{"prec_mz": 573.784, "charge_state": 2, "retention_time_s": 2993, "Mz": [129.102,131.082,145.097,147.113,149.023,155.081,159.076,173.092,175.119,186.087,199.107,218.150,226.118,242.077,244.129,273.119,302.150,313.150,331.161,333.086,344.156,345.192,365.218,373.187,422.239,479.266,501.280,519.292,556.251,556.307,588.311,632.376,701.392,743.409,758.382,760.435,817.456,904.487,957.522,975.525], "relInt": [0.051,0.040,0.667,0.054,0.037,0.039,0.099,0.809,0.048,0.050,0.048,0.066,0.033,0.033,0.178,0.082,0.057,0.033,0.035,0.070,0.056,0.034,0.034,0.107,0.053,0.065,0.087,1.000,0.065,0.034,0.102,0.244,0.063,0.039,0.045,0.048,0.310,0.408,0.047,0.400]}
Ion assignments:
y1 175.119
y5 501.280
y6 588.311
y7 701.392
b3 333.086
Top candidate: GC[Carbamidomethyl]DLLSATPGR
P(correct): 90%
PTMs: carbamidomethylation on C2 | Elemental formula: C46H79N15O17S | Calculated mass: 1145.5499 Da | Explained intensity: 6% | Bond coverage: 5 of 10 | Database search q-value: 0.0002 | Taxon: Phaffia rhodozyma | Stretches of unproven order: G1-D3, A7-G10
Probable second peptide in the scan: TAASGQLPGFAK (2+, m/z 574.31): y1 147.113, b2 173.092, y2 218.150, b3 244.129, b4 331.161, y3 365.218, y4 422.239, y5 519.292, y6 632.376, y7 760.435, y8 817.456, y9 904.487, y10 975.525

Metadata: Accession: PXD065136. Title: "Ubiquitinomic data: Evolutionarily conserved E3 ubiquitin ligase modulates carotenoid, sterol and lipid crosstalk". The sample under study is from Phaffia rhodozyma. The sample: strain: CBS 6938; genotype: wild type; material: cells; time: 12 h culture; extract: K-ε-GG ubiquitin remnant peptide enrichment. Enzyme used for proteolysis: trypsin. Acquisition: HCD on Q Exactive HF-X.